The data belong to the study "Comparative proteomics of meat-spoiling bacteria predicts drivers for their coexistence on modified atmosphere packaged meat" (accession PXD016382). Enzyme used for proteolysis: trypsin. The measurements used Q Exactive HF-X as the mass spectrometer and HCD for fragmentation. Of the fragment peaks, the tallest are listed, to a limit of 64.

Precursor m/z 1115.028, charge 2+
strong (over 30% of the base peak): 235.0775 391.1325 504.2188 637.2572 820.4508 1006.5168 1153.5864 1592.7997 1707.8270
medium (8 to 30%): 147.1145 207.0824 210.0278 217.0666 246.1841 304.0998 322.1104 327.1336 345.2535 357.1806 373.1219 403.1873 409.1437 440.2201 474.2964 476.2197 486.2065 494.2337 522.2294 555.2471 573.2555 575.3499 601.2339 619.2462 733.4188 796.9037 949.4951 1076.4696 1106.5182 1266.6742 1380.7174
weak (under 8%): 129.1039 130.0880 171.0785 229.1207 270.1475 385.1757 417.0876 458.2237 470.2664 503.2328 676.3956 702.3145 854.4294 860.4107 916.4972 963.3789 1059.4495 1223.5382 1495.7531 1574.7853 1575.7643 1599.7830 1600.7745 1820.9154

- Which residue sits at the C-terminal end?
  Lysine, i.e. K.

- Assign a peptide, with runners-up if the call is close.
  M(+15.99)SSSIDPDNLFGESGTTEVVK, probability 99%

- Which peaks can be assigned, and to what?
  129.1039  y1-18
130.0880  y1-17
147.1145  y1
171.0785  b2-64
207.0824  a2
217.0666  b2-18
229.1207  int(ID)
235.0775  b2
246.1841  y2
304.0998  b3-18
322.1104  b3
327.1336  int(PDN)
345.2535  y3
391.1325  b4-18
403.1873  int(SSID)
409.1437  b4
440.2201  int(PDNL)
474.2964  y4
494.2337  a5
504.2188  b5-18
522.2294  b5
573.2555  b6-64
575.3499  y5
619.2462  b6-18
637.2572  b6
676.3956  y6
733.4188  y7
796.9037  y15(2+)
820.4508  y8
949.4951  y9
963.3789  b9
1006.5168  y10
1059.4495  b10-17
1076.4696  b10
1106.5182  parent-17(2+)
1153.5864  y11
1223.5382  b11
1266.6742  y12
1380.7174  y13
1495.7531  y14
1574.7853  y15-18
1575.7643  y15-17
1592.7997  y15
1707.8270  y16
1820.9154  y17

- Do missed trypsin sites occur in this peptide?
  No missed sites.